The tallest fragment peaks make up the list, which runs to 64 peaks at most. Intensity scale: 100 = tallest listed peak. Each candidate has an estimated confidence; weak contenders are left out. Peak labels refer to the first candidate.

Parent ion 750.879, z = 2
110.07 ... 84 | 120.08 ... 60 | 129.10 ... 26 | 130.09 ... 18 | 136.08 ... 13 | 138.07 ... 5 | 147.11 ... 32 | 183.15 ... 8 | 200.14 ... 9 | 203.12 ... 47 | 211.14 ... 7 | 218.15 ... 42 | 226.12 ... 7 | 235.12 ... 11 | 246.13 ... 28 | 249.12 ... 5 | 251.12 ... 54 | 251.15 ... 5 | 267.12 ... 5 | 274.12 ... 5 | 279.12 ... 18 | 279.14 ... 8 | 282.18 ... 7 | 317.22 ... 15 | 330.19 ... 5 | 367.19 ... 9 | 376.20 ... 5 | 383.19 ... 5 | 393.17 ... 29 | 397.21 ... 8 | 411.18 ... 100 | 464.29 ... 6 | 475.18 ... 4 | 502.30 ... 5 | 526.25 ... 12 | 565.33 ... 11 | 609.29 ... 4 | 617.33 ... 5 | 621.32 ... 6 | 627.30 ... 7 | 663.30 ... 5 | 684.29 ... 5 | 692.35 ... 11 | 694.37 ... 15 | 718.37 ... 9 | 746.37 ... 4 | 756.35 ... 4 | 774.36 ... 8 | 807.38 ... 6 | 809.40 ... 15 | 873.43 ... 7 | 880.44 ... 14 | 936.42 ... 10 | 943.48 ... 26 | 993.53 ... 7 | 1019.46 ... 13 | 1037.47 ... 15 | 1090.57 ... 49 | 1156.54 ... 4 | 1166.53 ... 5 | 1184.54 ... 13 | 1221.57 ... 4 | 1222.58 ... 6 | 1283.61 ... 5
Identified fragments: 110.07 imm. H, 120.08 imm. F, 129.10 y1-H2O, 130.09 y1-NH3, 147.11 y1, 183.15 PL-CO internal, 200.14 y2-H2O, 211.14 PL internal, 218.15 y2, 235.12 HP internal, 246.13 a2, 249.12 TF internal, 251.15 LH internal, 274.12 b2, 282.18 PLA internal, 317.22 y3, 383.19 a3, 393.17 b3-H2O, 397.21 PLAN[+0.9840] internal, 411.18 b3, 464.29 y4, 526.25 PLAN[+0.9840]E internal, 565.33 y5, 621.32 b5, 627.30 PLAN[+0.9840]ET internal, 692.35 b6, 694.37 y6, 807.38 b7, 809.40 y7, 880.44 y8, 936.42 b8, 993.53 y9, 1019.46 b9-H2O, 1037.47 b9, 1090.57 y10, 1156.54 a10, 1166.53 b10-H2O, 1184.54 b10, 1283.61 b11
Possible sequences:
1. C[+57.0215]LHPLAN[+0.9840]ETFVAK, 99%
Share of listed intensity explained: 73% | Bonds covered: 11 of 12 | From protein: Four and a half LIM domains protein 1 (FHL1, Q13642) | Observed mass: 1499.743 Da

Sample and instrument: The analysed material came from Homo sapiens. Experimental condition: clinical group: histologically normal; time: adult; material: rectum; extract: basic reversed-phase peptide fractionation; method: basic reversed-phase fractionation, LTQ Orbitrap Elite; fraction: 09. The proteins were cleaved with trypsin. Fragment ions were generated by HCD.